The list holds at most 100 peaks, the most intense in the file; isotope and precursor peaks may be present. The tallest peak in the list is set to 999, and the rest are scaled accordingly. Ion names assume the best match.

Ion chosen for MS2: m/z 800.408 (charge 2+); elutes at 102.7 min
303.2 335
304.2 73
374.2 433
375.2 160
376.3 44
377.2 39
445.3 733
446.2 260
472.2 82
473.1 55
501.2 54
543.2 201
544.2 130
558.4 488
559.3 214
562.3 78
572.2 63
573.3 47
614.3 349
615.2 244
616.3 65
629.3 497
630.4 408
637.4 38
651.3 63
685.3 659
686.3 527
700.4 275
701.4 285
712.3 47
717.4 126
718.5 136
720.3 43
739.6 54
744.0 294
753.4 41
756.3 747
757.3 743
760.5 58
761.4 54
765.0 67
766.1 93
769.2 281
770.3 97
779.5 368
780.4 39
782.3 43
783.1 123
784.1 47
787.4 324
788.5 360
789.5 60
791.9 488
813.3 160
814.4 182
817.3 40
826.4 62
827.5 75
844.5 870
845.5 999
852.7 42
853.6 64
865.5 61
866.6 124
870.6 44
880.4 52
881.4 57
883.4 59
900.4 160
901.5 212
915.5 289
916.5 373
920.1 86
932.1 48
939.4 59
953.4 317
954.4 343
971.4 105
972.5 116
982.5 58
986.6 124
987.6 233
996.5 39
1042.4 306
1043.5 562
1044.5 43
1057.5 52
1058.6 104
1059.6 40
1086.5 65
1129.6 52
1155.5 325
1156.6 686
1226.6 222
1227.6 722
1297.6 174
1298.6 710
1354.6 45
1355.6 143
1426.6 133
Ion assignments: 303.2 is y3, 374.2 is y4, 445.3 is y5, 558.4 is y6, 629.3 is y7, 700.4 is y8, 787.4 is y9, 844.5 is y10, 915.5 is y11, 986.6 is y12, 1057.5 is y13, 744.0 is y18^2+, 472.2 is b5, 543.2 is b6, 614.3 is b7, 685.3 is b8, 756.3 is b9, 813.3 is b10, 900.4 is b11, 971.4 is b12, 1042.4 is b13, 1155.5 is b14, 1226.6 is b15, 1297.6 is b16, 1354.6 is b17, 826.4 is y10-H2O, 827.5 is y10-NH3, 953.4 is b12-H2O, 791.9 is prec-H2O^2+, 446.2 is y5 13C, 559.3 is y6 13C
Best hit: [Acetyl]-AASEAAAAAGSAALAAGAR (almost certain)
Mods: acetylation on the N-terminus; Molecular formula: C65H110N22O25; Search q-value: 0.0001; Protein match: ATM interactor (ATMIN, O43313); Location: 2-20; Observed mass: 1598.801 Da

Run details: Derived from Homo sapiens. Recorded for this sample: run type: fraction series; strain: Jurkat; material: cells; health: T-cell acute lymphoblastic leukemia cell line; time: 4 hours; tmt channels: vehicle (DMSO) x3, ALV1 1 µM, ALV2 1 µM; fraction: 3. The proteins underwent trypsin digestion. Note that the data were acquired on Orbitrap Fusion Lumos with CID fragmentation. Fragment m/z values are accurate only to about 0.5.